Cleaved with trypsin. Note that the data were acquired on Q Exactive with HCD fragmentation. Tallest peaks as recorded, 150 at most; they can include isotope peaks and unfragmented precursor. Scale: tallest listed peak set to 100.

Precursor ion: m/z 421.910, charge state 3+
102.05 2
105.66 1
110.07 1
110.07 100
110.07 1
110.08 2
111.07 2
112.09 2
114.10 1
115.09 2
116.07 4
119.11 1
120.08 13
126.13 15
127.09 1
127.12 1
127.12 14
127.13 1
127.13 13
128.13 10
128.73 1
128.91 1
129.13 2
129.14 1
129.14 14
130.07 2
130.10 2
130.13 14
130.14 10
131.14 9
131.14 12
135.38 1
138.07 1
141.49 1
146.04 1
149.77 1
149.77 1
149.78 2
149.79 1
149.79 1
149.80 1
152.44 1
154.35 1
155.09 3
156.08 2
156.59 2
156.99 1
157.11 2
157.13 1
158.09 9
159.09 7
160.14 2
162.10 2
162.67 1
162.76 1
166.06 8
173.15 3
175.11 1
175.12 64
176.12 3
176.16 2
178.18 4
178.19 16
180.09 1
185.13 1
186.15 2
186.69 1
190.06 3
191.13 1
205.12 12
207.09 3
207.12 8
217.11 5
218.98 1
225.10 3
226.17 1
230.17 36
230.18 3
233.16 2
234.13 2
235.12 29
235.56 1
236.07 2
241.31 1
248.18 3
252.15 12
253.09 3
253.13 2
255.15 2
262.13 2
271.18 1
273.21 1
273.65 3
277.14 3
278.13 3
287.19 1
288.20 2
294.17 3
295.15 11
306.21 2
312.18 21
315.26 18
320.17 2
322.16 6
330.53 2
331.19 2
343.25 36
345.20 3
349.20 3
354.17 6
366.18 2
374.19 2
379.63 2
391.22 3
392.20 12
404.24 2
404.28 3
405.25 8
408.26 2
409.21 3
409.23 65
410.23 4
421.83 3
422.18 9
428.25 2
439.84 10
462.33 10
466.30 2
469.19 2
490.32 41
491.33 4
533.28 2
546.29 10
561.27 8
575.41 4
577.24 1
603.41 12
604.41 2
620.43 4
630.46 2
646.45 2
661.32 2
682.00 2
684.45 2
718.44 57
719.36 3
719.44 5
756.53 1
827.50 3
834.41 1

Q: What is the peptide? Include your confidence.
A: [TMT6plex]-LFLDHPHR
Estimated probability: 99%
Also possible: none

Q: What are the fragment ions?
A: imm(H) at 110.07 | imm(H) iso1 at 111.07 | imm(R-NH3) at 112.09 | imm(F) at 120.08 | reporter ion at 126.13 | reporter ion at 127.12 | reporter ion at 127.12 | reporter ion at 127.13 | reporter ion at 127.13 | reporter ion at 128.13 | reporter ion at 129.13 | reporter ion at 129.14 | reporter ion at 129.14 | reporter ion at 130.13 | reporter ion at 130.14 | reporter ion at 131.14 | reporter ion at 131.14 | y2++ at 156.59 | y1-H2O at 157.11 | y1-NH3 at 158.09 | y1 at 175.12 | y1 iso1 at 176.12 | y3++ at 205.12 | internal HP-CO at 207.12 | internal DH-CO at 225.10 | intact tag at 230.17 | internal HP at 235.12 | internal DH at 253.09 | y4++ at 273.65 | y2-H2O at 294.17 | y2-NH3 at 295.15 | y2 at 312.18 | a1 at 315.26 | b1 at 343.25 | internal LDH at 366.18 | y3-H2O at 391.22 | y3-NH3 at 392.20 | y3 at 409.23 | y3 iso1 at 410.23 | b5++ at 428.25 | a2 at 462.33 | b2 at 490.32 | b2 iso1 at 491.33 | y4 at 546.29 | a3 at 575.41 | b3 at 603.41 | b3 iso1 at 604.41 | y5 at 661.32 | b4 at 718.44 | b4 iso1 at 719.44